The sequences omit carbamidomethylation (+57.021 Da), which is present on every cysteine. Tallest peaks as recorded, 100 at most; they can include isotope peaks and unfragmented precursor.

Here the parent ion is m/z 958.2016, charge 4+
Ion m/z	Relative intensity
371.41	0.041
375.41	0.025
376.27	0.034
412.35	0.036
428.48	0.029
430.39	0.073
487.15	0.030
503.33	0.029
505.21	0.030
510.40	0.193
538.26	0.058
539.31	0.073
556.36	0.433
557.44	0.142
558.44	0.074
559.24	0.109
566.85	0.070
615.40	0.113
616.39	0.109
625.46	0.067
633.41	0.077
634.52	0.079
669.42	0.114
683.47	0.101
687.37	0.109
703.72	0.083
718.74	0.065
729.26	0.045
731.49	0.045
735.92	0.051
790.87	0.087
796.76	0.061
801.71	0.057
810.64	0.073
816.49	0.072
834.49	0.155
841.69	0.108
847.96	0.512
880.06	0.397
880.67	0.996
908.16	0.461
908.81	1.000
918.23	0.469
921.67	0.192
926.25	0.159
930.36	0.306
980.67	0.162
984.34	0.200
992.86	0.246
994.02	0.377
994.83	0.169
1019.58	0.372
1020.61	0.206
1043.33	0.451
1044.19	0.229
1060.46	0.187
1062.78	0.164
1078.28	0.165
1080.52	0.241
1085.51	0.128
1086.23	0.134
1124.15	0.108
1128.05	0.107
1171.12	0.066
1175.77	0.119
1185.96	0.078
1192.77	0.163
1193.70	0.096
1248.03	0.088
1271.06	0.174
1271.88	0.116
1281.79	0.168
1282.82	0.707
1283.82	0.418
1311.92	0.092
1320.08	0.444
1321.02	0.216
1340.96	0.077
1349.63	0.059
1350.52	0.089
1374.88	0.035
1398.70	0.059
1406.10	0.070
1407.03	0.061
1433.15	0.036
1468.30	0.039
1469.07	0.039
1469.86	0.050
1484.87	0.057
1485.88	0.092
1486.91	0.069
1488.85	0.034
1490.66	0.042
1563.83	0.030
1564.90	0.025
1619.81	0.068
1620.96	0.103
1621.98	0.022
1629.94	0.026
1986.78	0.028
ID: unassigned

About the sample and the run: The sample was taken from Homo sapiens. BioID proximity biotinylation was used to map the in-cell neighbours of the invadopodia protein Tks5 in MDA-MB-231 breast cancer cells seeded on gelatin. Biotinylated proteins captured from cells expressing full-length Tks5-BirA*, PX-domain-deleted Tks5-BirA* (short form, not localized to invadopodia) or BirA* alone were compared by label-free quantification, with biological duplicates each injected three times. Sample conditions: strain: MDA-MB-231; material: cells; extract: avidin pulldown of biotinylated proteins. The protease here was trypsin. Which instrument? LTQ Orbitrap Velos. Fragment m/z values are accurate only to about 0.5.